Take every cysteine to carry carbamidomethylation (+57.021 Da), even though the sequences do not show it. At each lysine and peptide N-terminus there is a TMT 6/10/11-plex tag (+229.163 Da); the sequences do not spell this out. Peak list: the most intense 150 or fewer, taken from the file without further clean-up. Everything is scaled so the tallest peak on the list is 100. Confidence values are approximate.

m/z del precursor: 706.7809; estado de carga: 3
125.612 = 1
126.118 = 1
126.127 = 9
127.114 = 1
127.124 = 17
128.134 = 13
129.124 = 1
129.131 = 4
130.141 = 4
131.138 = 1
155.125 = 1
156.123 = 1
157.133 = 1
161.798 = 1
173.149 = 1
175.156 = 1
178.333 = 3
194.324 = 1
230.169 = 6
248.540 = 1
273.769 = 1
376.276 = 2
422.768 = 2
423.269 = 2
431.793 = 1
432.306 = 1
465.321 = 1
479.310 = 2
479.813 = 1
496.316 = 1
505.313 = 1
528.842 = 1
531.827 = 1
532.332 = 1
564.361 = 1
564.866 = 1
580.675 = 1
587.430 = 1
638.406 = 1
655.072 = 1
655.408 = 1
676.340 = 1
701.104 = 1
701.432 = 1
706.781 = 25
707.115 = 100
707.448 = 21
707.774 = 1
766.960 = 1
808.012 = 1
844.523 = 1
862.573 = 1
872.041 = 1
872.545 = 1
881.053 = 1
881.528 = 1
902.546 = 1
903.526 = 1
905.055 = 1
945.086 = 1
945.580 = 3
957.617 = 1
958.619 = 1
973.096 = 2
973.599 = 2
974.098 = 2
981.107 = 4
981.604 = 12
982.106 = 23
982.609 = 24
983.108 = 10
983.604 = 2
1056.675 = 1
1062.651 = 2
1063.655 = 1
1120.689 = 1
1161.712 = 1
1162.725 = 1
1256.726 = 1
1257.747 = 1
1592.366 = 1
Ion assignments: 126.12 tag reporter, 126.13 tag reporter, 127.12 tag reporter, 128.13 tag reporter, 129.13 tag reporter, 130.14 tag reporter, 131.14 tag reporter, 230.17 intact tag, 376.28 y1, 422.77 b3^2, 423.27 b3^2+i, 431.79 y3^2, 479.31 b4^2, 479.81 b4^2+i, 496.32 y4^2, 505.31 y2, 528.84 b5^2, 531.83 y5^2, 564.36 b6^2, 564.87 b6^2+i, 587.43 b1, 701.10 precursor-NH3^3, 706.78 precursor^3, 844.52 b3, 862.57 y3, 872.04 b9^2, 872.55 b9^2+i, 957.62 b4, 958.62 b4+i, 973.60 y4-H2O, 1056.68 b5, 1062.65 y5, 1063.66 y5+i, 1161.71 y6, 1162.73 y6+i
Match: KQEIVAEKEK
Probability correct: 99%
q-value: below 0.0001 | Precursor neutral mass: 2117.321 Da

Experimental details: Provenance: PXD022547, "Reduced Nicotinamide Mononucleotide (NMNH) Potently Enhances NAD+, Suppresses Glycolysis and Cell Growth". The origin of the sample is Homo sapiens. The peptides result from digestion with trypsin. Instrument and fragmentation method: Orbitrap Fusion Lumos, HCD.